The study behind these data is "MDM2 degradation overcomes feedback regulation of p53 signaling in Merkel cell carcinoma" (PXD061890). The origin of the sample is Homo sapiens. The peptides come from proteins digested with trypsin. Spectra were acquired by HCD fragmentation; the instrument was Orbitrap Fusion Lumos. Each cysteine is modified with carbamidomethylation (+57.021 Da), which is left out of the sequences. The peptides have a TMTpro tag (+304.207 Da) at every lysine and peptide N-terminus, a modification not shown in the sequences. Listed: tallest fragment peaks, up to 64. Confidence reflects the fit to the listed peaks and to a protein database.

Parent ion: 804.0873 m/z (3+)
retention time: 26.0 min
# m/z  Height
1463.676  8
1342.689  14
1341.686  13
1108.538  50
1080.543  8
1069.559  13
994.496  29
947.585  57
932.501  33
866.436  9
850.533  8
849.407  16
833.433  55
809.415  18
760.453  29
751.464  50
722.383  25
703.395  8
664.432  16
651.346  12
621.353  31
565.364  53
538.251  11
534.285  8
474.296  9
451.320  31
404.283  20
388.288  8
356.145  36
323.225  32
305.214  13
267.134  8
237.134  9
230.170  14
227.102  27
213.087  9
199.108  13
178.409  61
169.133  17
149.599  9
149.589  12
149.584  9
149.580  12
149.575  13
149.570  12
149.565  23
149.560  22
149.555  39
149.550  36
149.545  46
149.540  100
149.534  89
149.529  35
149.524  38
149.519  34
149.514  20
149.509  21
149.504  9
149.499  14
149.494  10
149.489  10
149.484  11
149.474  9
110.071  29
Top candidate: VCSASGQNPEEPVSVNK [0.99]
PTMs: only the fixed ones; Calculated mass: 2409.2455 Da; Error: -2.3 ppm; Share of listed intensity explained: 29%; Bonds covered: 13 of 16; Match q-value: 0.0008; From protein: Serine/threonine-protein kinase PDIK1L (PDIK1L, Q8N165)
Interpreted peaks:
intact tag	305.214
int PEE	356.145
b(1)	404.283
y(1)	451.320
y(6)²⁺	474.296
y(2)	565.364
b(3)	651.346
y(3)	664.432
b(4)	722.383
y(4)	751.464
b(5)	809.415
y(5)	850.533
b(6)	866.436
y(6)	947.585
b(7)	994.496
a(8)	1080.543
b(8)	1108.538
b(11)	1463.676